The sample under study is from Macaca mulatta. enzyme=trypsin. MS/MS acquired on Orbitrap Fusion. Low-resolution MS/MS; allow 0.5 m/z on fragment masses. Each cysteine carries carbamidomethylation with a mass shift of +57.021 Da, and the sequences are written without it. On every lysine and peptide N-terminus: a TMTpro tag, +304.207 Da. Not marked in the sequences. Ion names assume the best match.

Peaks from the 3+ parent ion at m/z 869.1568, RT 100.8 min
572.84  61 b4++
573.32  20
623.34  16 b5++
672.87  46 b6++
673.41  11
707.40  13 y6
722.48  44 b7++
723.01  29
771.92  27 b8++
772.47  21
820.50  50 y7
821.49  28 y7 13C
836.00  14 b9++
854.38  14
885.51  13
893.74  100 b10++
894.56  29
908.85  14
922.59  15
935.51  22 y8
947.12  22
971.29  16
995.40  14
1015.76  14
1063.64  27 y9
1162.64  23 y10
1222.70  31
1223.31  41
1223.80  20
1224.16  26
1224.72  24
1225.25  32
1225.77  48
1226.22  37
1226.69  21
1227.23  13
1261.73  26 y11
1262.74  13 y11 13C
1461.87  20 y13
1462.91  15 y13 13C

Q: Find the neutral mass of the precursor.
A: With 1.00728 as the proton mass, (m/z − 1.00728) × 3 = 2604.449 Da.

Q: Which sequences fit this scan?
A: YEKDTVVVQDLGNIFTR
Estimated confidence: 0.99

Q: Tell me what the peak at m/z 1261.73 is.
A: The peak at m/z 1261.73 is the ion y11, which here means the last 11 residues (VVQDLGNIFTR), charge 1+.

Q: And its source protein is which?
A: Carboxypeptidase (CTSA, F7G1E1), residues 305 to 321; it is shared, with other genes numbering 1.

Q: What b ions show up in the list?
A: b4, b5, b6, b7, b8, b9 and b10.

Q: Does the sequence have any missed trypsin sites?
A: Count: 1. Location: after K3.